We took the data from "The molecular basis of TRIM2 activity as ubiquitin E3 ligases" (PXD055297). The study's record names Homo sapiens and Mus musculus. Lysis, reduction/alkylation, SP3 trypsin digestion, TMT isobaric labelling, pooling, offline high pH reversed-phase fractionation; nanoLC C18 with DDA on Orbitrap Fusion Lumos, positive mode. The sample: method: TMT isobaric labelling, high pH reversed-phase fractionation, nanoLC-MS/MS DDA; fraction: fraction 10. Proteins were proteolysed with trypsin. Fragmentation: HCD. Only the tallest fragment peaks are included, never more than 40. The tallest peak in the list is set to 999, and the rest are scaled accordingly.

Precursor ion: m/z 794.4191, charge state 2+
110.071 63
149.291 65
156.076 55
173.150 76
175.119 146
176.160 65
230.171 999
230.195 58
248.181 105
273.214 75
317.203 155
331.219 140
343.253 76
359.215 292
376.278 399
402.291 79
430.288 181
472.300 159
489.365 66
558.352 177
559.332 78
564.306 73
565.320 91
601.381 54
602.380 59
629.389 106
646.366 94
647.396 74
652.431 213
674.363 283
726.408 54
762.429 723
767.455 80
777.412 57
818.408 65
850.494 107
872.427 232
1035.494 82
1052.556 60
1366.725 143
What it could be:
  [TMT6plex]-ELSDM[Oxidation]DYLK[TMT6plex]: high
Theoretical neutral mass: 1586.8268 Da | Precursor mass error: -2.0 ppm | Bonds covered: 8 of 8 | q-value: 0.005 | Observed mass: 1586.824 Da
Ions assigned:
* 230.171 = intact tag
* 331.219 = a_1
* 359.215 = b_1
* 376.278 = y_1
* 472.300 = b_2
* 489.365 = y_2
* 559.332 = b_3
* 646.366 = a_4
* 652.431 = y_3
* 674.363 = b_4
* 762.429 = precursor-CH4SO++
* 767.455 = y_4
* 850.494 = y_5-CH4SO
* 872.427 = b_6-CH4SO
* 1035.494 = b_7-CH4SO
* 1052.556 = y_7-CH4SO